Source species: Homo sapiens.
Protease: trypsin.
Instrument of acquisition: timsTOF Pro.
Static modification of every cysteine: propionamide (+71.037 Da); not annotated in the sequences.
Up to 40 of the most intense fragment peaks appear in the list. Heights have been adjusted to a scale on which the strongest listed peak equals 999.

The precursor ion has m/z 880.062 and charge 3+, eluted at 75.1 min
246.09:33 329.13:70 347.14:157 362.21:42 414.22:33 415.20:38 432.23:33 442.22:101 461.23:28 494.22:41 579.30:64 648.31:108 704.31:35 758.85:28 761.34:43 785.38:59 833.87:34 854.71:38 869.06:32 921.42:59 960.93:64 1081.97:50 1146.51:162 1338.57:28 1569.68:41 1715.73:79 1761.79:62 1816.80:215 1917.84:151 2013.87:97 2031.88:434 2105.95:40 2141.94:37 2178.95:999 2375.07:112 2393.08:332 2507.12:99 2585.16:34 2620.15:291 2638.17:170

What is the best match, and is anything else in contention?
MNTLFNTTFETEEASHHEACVR
ID confidence: very strong, 99%

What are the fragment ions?
2178.95,y18
2031.88,y17
2393.08,y20
1816.80,y15
2638.17,precursor
1146.51,y19(2+)
347.14,b3
1917.84,y16
2375.07,y20-H2O
648.31,y5
442.22,b4-H2O
2507.12,y21
2013.87,y17-H2O
1715.73,y14
329.13,b3-H2O
785.38,y6
362.21,internal TLF
704.31,b6-NH3
246.09,b2
1338.57,y11

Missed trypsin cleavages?
Count: 0.

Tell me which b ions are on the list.
b2 and b3.

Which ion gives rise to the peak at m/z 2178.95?
The annotation at m/z 2178.95 is y18, which stands for the last 18 residues (FNTTFETEEASHHEACVR), charge 1+.

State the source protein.
Septin-8 (SEPTIN8, Q92599), residues 61 to 82.